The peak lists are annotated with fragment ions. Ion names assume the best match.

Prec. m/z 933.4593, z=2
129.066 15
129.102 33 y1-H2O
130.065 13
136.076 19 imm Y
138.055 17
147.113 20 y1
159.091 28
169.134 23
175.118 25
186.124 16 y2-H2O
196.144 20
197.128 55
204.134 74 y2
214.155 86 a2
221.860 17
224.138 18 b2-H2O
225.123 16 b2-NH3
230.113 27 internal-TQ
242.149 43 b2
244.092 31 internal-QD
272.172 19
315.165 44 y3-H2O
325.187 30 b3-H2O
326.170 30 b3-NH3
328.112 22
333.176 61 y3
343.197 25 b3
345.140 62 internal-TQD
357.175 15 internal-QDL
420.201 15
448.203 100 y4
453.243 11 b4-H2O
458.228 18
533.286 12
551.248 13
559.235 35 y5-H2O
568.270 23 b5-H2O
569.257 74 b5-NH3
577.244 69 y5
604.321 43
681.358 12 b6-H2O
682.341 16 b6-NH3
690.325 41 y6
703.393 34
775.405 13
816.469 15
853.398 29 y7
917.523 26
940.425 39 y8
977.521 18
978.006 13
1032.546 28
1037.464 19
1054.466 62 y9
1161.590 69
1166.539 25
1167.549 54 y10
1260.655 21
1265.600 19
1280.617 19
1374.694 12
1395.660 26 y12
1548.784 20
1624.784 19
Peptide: QLTQDLLNSYIEN[Deamidated]EGK - very high
Modified residues: deamidation on N13
Chemical formula: C80H128N20O31
Calculated monoisotopic mass: 1864.9054 Da
Error: -0.7 ppm
Matched intensity: 63%
Cleavages seen: 13 of 15
Protein match: Heat shock 70 kDa protein 4L (Hspa4l, P48722)
Species: Mus musculus
Measured neutral mass: 1864.904 Da

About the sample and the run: Biological source: Mus musculus. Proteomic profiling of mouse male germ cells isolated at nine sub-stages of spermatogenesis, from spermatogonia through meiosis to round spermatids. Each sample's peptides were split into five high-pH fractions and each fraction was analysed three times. enzyme=trypsin. MS/MS on Q Exactive HF, fragmentation by HCD.